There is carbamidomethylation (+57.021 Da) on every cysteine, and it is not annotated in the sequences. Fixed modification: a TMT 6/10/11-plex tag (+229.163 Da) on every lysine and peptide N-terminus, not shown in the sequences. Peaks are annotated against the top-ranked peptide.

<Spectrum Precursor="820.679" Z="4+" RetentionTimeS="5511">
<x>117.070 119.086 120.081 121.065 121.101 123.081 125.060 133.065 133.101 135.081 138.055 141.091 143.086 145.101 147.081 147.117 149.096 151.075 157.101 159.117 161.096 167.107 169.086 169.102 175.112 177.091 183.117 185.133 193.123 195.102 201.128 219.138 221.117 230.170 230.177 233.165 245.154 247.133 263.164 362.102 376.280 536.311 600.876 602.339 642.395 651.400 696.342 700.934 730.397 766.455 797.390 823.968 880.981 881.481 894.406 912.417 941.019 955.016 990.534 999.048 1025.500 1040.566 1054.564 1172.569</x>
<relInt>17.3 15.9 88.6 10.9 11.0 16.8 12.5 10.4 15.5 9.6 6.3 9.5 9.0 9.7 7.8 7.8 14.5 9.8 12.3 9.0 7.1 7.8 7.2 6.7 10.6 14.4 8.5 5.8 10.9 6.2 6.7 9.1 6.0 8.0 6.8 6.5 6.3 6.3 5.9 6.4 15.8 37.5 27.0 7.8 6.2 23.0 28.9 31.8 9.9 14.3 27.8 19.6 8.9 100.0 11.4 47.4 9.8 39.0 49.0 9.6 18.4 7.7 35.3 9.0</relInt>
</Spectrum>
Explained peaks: 376.280 [y1], 536.311 [y2], 696.342 [y3], 797.390 [y4], 912.417 [y5], 1025.500 [y6], 1172.569 [y7], 602.339 [b4], 730.397 [b5], 600.876 [b7^2], 651.400 [b8^2], 700.934 [b9^2], 766.455 [b10^2], 823.968 [b11^2], 881.481 [b12^2], 955.016 [b13^2], 990.534 [b14^2], 1054.564 [b15^2], 894.406 [y5-18], 642.395 [b8-18^2], 362.102 [internal-MDD], 120.081 [immonium F], 230.170 [tag ion]
Plausible peptides:
  ATAEQLKTVMDDFAQFLDTCCK [99%]
Modifications: only the fixed ones
Molecular formula: C134[13C]12H234N31[15N]3O44S3
Intensity explained: 63%
Protein match: Albumin (Alb, P07724)
Protein positions: 563-584
Measured neutral mass: 3278.687 Da
Residues whose order the peaks leave open: A1-E4, L6-K7

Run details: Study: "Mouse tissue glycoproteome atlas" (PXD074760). The sample was prepared from Mus musculus. Sample conditions: strain: C57BL/6N; material: small intestine; extract: glycopeptide enriched (ZIC-HILIC); sex: 5 male and 5 female mice plus pooled reference in one TMT set. The digestion used trypsin. Measured on Orbitrap Exploris 240 (HCD).